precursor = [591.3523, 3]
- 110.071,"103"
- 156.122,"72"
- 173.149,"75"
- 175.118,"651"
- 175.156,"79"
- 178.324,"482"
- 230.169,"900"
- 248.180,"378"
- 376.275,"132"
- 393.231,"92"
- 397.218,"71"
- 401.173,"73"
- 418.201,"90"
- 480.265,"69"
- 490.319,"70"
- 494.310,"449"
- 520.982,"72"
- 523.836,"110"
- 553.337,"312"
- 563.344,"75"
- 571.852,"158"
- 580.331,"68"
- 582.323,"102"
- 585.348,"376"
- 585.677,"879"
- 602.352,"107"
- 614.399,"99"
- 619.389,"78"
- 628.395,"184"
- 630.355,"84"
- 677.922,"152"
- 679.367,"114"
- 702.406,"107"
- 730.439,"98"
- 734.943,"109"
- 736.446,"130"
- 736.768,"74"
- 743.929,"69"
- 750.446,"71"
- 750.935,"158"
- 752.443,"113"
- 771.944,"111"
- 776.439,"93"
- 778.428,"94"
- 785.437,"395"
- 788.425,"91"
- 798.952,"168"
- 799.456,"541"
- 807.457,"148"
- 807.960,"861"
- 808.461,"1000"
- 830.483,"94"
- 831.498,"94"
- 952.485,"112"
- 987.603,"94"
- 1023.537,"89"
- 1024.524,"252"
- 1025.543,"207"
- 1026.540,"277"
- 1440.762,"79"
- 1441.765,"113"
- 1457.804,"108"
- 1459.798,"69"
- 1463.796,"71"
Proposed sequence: NPK(+229.16)TDK(+229.16)LVNER
Confidence: very high
Calculated monoisotopic mass: 1771.0358 Da; Error: -0.4 ppm; Intensity explained: 45%; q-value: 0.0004; Precursor neutral mass: 1771.035 Da; Residues the ladder does not order: T4-D5
Fragment matches: y(1) at 175.118; tag ion at 230.169; y(3)-NH3 at 401.173; y(3) at 418.201; y(6)^2 at 494.310; y(9)^3 at 520.982; y(10)^3 at 553.337; b(6)-NH3^2 at 563.344; b(6)^2 at 571.852; precursor-H2O^3 at 585.348; precursor-NH3^3 at 585.677; y(8)^2 at 602.352; b(7)-H2O^2 at 619.389; b(7)^2 at 628.395; y(5) at 630.355; b(8)^2 at 677.922; b(9)^2 at 734.943; b(5) at 785.437; b(10)^2 at 799.456; y(6) at 987.603

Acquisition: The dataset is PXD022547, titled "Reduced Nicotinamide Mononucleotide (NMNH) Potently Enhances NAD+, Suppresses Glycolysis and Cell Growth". Species sampled: Homo sapiens. Conditions of this sample: material: cultured cells. Cleaved with trypsin. Spectra were recorded on Orbitrap Fusion Lumos using HCD fragmentation.